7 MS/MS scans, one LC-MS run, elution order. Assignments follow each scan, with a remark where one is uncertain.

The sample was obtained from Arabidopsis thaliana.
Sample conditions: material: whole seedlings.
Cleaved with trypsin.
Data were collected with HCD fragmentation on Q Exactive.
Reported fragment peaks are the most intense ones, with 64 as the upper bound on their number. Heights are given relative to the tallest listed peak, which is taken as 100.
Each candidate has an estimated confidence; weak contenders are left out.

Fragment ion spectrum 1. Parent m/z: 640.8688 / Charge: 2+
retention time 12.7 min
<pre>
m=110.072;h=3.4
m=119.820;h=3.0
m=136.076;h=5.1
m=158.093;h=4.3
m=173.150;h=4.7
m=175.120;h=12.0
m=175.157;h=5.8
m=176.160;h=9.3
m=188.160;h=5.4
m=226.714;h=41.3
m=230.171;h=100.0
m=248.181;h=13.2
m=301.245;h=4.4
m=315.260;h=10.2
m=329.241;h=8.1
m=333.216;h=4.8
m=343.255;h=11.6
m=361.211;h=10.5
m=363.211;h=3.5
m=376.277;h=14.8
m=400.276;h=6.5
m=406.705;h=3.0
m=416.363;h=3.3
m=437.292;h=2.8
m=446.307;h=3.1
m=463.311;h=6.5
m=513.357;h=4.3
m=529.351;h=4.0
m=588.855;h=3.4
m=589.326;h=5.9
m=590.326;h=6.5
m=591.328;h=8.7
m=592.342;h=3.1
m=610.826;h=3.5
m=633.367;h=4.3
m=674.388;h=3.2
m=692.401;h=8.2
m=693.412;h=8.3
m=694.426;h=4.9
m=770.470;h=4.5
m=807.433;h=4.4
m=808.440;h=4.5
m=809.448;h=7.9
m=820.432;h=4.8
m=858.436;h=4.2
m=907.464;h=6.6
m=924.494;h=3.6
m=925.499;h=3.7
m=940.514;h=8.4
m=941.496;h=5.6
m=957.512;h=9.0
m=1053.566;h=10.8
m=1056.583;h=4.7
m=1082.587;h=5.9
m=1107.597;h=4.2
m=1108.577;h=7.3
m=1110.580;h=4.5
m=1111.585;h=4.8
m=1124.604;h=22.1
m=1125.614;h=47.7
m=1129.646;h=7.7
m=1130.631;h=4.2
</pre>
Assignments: no ion series assigned
Top candidate: none found
Observed mass: 1279.723 Da

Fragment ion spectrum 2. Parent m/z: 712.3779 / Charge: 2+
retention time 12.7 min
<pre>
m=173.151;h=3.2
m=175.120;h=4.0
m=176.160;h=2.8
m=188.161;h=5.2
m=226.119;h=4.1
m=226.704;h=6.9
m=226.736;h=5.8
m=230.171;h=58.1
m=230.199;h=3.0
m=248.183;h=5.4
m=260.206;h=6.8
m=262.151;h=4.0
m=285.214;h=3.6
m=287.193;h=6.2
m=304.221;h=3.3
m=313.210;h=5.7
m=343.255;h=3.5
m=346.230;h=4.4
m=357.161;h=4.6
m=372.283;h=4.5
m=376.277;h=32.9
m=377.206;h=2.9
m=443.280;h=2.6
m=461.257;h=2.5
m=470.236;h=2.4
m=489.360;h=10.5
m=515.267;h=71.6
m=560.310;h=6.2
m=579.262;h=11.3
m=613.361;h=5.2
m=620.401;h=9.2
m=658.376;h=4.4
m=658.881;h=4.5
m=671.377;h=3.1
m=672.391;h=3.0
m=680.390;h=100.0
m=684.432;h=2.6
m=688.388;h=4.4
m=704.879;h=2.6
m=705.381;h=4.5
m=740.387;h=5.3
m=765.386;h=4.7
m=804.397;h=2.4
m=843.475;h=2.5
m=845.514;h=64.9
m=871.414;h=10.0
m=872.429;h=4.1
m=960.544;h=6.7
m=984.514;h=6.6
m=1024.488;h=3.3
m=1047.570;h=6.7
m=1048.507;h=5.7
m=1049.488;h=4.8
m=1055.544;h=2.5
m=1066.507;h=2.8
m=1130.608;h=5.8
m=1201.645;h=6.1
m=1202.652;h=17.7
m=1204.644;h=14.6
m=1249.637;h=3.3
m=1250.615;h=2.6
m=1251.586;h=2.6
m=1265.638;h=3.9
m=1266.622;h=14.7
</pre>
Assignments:
- 376.277: y1 +K(tmt)
- 765.386: y4 +C(cam)ND
- 1024.488: y6 +C(cam)V
- 287.193: b1 +(tmt)-G
- 560.310: b3 +IC(cam)
- 1048.507: b7
- 372.283: a2
- 230.171: tag ion
Top candidate: (tmt)-GIC(cam)VC(cam)NDK(tmt) [likely, 75%]; or something else [long shot, 25%]
Observed mass: 1422.741 Da
Another precursor seems to contribute: (tmt)-M(ox)SDPQMIK(tmt) (2+), giving y2 489.360, b3 579.262, y3 620.401, y5 845.514, y6 960.544, y7 1047.570

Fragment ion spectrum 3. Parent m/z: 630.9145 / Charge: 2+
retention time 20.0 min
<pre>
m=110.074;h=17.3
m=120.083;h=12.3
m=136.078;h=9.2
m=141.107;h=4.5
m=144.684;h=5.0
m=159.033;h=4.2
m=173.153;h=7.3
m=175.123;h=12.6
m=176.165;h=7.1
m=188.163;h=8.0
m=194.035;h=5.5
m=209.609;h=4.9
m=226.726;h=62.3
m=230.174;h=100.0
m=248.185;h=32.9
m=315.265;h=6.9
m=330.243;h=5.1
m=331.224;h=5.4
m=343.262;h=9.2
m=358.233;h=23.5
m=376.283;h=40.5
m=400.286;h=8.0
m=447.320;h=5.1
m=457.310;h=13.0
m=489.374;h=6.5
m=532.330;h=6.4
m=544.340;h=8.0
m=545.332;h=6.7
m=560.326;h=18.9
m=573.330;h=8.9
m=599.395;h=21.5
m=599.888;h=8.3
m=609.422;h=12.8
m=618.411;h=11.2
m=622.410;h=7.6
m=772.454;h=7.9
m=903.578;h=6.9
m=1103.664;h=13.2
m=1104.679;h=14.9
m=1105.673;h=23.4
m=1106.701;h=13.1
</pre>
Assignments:
- 376.283: y1 +K(tmt)
- 489.374: y2 +L
- 618.411: y3 +E
- 903.578: y6 +VSV
- 358.233: b1 +(tmt)-Q
- 457.310: b2 +V
- 544.340: b3 +S
- 772.454: b5 +VE
- 330.243: a1
- 622.410: parent-NH3++
- 230.174: tag ion
Top candidate: (tmt)-QVSVELK(tmt) [very likely, 95%]
Calculated mass: 1259.7855 Da
Precursor mass error: +23.0 ppm
Backbone bonds with an ion: 6 of 6
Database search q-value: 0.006
Observed mass: 1259.814 Da

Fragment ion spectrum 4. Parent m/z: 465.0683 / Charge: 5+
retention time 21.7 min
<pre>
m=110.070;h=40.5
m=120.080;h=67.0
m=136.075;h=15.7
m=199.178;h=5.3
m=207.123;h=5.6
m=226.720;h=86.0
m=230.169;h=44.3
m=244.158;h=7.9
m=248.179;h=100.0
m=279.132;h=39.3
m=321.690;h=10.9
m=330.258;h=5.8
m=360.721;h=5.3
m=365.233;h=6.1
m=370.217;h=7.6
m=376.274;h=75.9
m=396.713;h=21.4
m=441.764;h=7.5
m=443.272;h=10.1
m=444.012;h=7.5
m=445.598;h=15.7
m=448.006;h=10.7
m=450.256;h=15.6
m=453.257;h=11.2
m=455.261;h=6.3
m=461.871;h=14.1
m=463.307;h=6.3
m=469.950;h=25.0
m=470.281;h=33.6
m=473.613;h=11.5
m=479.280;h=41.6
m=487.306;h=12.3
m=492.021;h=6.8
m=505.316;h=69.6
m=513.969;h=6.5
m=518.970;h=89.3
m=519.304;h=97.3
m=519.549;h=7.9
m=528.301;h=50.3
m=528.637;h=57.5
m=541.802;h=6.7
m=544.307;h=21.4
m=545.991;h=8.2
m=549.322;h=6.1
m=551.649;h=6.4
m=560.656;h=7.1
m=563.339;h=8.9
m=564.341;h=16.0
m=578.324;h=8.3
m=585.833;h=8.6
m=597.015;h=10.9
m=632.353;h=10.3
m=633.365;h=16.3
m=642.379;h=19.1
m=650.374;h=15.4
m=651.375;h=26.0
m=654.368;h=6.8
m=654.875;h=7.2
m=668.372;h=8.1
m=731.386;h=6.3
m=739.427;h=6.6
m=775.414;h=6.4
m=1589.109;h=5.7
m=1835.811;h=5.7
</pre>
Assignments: no ion series assigned
Top candidate: no peptide assigned
Observed mass: 2320.305 Da

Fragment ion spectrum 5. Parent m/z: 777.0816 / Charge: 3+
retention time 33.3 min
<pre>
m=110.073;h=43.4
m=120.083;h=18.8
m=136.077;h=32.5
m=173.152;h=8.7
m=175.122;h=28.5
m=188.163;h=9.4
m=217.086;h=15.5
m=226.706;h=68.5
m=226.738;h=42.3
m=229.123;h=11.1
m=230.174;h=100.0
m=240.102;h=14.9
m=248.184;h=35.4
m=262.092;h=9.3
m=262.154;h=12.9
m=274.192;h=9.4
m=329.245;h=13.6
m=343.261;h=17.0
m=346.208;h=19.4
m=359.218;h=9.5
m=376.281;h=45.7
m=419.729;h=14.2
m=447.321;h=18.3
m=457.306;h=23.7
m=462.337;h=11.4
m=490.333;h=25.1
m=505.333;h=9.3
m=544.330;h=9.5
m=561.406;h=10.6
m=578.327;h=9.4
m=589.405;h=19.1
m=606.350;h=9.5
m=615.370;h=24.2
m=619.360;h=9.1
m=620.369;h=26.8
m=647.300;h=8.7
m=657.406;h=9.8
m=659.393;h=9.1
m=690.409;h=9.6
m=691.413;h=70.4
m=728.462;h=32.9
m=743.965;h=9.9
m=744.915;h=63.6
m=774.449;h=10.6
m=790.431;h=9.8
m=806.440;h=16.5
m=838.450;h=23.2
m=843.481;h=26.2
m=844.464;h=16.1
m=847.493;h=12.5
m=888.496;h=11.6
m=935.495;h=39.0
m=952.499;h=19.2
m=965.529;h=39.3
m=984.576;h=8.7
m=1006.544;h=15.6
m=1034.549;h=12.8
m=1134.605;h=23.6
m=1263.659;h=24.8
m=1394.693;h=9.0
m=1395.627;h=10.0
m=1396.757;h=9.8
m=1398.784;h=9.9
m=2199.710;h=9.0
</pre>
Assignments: no ion series assigned
Top candidate: no confident match
Observed mass: 2328.223 Da

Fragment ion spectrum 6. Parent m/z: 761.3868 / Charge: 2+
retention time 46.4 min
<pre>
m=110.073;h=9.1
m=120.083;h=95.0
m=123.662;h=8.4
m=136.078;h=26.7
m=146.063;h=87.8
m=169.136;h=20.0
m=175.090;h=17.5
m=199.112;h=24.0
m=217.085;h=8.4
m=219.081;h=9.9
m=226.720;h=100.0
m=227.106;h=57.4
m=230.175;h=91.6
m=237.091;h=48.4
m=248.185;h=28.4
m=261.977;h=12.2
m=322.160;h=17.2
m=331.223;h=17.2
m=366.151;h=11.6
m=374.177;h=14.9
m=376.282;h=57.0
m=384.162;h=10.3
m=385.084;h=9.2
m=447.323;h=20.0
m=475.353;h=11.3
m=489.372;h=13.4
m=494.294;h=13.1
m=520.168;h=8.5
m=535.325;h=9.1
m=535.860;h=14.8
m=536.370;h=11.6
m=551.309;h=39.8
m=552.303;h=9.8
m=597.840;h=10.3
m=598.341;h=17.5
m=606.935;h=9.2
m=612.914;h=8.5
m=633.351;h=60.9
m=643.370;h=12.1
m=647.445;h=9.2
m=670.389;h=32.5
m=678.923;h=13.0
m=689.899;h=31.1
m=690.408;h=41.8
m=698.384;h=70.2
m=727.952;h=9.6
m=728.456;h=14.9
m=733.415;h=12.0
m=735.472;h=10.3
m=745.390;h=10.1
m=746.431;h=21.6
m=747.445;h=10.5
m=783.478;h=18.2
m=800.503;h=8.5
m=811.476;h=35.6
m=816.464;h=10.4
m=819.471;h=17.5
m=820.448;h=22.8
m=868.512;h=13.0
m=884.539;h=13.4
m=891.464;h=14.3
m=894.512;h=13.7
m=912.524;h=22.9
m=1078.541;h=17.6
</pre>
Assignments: no ion series assigned
Top candidate: no confident match
Observed mass: 1520.759 Da

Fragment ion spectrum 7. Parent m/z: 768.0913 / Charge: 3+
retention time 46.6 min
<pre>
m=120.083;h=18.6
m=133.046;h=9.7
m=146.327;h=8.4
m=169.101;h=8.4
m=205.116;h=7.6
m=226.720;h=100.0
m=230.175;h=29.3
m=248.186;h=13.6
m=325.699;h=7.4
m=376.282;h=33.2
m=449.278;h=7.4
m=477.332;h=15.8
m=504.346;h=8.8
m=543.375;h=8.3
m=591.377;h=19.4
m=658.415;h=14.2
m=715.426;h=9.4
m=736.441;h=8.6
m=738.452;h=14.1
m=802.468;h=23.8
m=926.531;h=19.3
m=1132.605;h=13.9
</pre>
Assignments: no ion series assigned
Top candidate: no reliable match
Observed mass: 2301.252 Da